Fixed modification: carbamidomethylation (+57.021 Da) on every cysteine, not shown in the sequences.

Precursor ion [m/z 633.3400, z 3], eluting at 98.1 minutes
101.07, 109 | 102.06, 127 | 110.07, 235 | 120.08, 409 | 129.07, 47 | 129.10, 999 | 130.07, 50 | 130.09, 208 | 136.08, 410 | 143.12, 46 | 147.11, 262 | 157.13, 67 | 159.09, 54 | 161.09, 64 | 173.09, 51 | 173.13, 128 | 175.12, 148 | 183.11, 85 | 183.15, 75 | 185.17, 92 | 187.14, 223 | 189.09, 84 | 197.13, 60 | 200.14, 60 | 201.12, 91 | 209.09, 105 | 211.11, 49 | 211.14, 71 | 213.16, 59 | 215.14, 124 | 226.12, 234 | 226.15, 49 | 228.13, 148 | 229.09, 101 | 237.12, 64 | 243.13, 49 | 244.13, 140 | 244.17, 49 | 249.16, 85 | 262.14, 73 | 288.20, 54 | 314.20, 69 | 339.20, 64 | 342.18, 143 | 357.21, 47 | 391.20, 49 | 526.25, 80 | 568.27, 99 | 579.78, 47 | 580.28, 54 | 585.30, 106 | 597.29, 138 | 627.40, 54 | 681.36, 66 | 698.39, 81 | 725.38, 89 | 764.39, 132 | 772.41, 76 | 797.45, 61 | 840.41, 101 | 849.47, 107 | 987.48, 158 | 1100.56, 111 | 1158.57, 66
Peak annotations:
- F immonium, 120.08
- y1-H2O, 129.10
- y1-NH3, 130.09
- Y immonium, 136.08
- y1, 147.11
- b2-H2O, 226.12
- b2, 244.13
- y2, 262.14
- b3-H2O, 339.20
- internal LNN, 342.18
- b3, 357.21
- internal FDK, 391.20
- y4, 526.25
- b5-NH3, 568.27
- b5, 585.30
- y5, 597.29
- b6-NH3, 681.36
- b6, 698.39
- y6, 725.38
- b7, 797.45
- y7, 840.41
- y8, 987.48
- y9, 1100.56
Likeliest peptide: DKLNNLVLFDKATYDK via the M+1 peak
Chance of being right: 0.90
Modifications: none
Chemical formula: C86H137N21O27
Calculated mass: 1895.9993 Da
Bond coverage: 12 of 15
Source protein: Small ribosomal subunit protein eS25 (RPS25, P62851)
Residues: 42-57
Organism: Homo sapiens
Neutral mass: 1896.998 Da (M+1 peak)
Order not shown by the fragments: D1-K2, T13-Y14

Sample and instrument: The sample derives from Homo sapiens. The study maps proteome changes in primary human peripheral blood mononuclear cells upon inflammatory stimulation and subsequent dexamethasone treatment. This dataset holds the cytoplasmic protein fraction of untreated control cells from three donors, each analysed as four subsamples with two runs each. Digestion was done with trypsin. Fragmentation by HCD.